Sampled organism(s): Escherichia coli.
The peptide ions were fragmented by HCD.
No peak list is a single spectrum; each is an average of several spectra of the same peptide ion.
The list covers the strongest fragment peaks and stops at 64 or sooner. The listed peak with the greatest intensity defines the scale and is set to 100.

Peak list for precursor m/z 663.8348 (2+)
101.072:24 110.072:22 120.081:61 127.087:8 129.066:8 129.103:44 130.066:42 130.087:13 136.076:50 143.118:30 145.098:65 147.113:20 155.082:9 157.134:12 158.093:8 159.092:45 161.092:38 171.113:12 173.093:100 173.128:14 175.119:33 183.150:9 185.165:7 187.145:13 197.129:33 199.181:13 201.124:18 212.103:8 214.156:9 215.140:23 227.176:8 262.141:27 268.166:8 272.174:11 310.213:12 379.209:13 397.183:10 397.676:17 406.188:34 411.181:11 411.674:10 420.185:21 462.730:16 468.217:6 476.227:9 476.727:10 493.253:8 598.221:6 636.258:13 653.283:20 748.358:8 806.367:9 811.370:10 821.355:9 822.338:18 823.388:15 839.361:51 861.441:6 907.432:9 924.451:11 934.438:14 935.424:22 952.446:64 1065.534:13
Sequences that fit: {"QIHNC[Carbamidomethyl]WLITAA": "very strong"}
Elemental formula: C59H91N17O16S; Calculated mass: 1325.6550 Da; Intensity explained: 38%; Protein: Ribosomal RNA large subunit methyltransferase K/L (rlmL, P75864); Position in protein: 692-702; Stretches of unproven order: Q1-H3
Assignments:
mz,ion
952.45,b7
839.36,b6
159.09,imm. W
161.09,y2
262.14,y3
101.07,a1
935.42,b7-NH3
110.07,imm. H
420.19,b6^2
653.28,b5
822.34,b6-NH3
934.44,b7-H2O
636.26,b5-NH3
1065.53,b8
379.21,b3
411.18,b6-H2O^2
924.45,a7
811.37,a6
476.73,b7^2
411.67,b6-NH3^2
214.16,a2
821.36,b6-H2O
476.23,b4-NH3
493.25,b4
468.22,b7-NH3^2
598.22,int. HNC[Carbamidomethyl]W